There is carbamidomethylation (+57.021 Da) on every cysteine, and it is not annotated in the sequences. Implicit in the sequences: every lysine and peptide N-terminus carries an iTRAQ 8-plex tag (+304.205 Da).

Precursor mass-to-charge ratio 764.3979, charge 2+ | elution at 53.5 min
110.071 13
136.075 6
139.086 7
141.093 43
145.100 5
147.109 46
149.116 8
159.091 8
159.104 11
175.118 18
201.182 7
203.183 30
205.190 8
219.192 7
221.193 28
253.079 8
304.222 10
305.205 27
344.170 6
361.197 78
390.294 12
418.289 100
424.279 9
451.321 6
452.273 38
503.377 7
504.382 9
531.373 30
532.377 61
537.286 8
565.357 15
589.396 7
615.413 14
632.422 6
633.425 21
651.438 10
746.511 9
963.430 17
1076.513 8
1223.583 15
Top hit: FLPENFDWR, confident
Modified residues: only the fixed ones | Elemental formula: C66[13C]7H102N17[15N]O18 | Backbone bonds with an ion: 4 of 8 | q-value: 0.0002 | Protein: Dipeptidyl peptidase 1 (C7M84_019188, A0A423SFG7) | Location: 219-227 | Specificity: one end was not made by the enzyme | Stretches of unproven order: P3-D7
Ion assignments:
175.118 y1 +R
361.197 y2 +W
963.430 y7
1076.513 y8 +L
565.357 b2 +FL
344.170 y2-17
159.091 immonium W

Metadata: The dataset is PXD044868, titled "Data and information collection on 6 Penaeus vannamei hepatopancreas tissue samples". The sample originates from Penaeus vannamei. Conditions of this sample: material: hepatopancreas; treatment: white spot syndrome virus infection; time: 12 h post infection. Cleavage enzyme: trypsin. Acquisition instrument: Q Exactive HF.